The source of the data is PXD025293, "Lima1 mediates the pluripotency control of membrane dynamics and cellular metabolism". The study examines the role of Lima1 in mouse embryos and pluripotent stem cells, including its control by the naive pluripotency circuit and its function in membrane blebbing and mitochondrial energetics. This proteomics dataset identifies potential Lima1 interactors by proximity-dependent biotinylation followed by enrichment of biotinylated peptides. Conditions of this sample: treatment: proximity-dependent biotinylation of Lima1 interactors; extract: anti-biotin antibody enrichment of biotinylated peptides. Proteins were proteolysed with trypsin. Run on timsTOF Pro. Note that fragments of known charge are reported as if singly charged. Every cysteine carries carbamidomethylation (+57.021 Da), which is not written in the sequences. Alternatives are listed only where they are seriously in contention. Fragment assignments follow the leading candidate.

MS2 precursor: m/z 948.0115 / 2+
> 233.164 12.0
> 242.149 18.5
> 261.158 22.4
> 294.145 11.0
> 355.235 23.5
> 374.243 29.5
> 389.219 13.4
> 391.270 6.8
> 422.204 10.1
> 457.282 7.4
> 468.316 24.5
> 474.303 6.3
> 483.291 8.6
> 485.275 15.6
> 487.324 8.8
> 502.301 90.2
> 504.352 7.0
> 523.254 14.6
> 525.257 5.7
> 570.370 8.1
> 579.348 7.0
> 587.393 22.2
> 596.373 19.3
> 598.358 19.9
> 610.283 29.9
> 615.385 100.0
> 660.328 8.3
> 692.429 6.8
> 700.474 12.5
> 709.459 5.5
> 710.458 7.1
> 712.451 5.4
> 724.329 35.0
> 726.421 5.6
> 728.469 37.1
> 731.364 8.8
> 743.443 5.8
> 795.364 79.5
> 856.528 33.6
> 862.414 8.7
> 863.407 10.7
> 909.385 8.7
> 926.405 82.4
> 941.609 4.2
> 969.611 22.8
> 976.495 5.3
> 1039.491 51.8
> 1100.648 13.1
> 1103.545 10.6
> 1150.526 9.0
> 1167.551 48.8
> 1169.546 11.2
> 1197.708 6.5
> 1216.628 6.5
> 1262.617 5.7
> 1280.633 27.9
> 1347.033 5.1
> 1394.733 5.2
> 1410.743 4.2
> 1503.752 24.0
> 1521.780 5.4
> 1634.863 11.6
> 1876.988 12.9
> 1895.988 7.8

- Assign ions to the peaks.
  294.145 y2
422.204 y3
523.254 y4
610.283 y5
724.329 y6
795.364 y7
926.405 y8
1039.491 y9
1167.551 y10
1280.633 y11
1521.780 y13
1634.863 y14
261.158 b2
374.243 b3
502.301 b4
615.385 b5
728.469 b6
856.528 b7
969.611 b8
1100.648 b9
660.328 y6-CH4SO
731.364 y7-CH4SO
909.385 y8-NH3
1103.545 y10-CH4SO
1150.526 y10-NH3
1216.628 y11-CH4SO
1262.617 y11-H2O
1503.752 y13-H2O
485.275 b4-NH3
598.358 b5-NH3
710.458 b6-H2O
233.164 a2
474.303 a4
587.393 a5
700.474 a6
242.149 internal IQ
355.235 internal LIQ
468.316 internal LIQI
483.291 internal QILQ

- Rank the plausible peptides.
  FLIQILQLMANSTQM[Oxidation]K
Confidence: 99%
Close rivals: none in contention

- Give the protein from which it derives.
  N-alpha-acetyltransferase 40 (Naa40, Q8VE10), residues 154 to 169.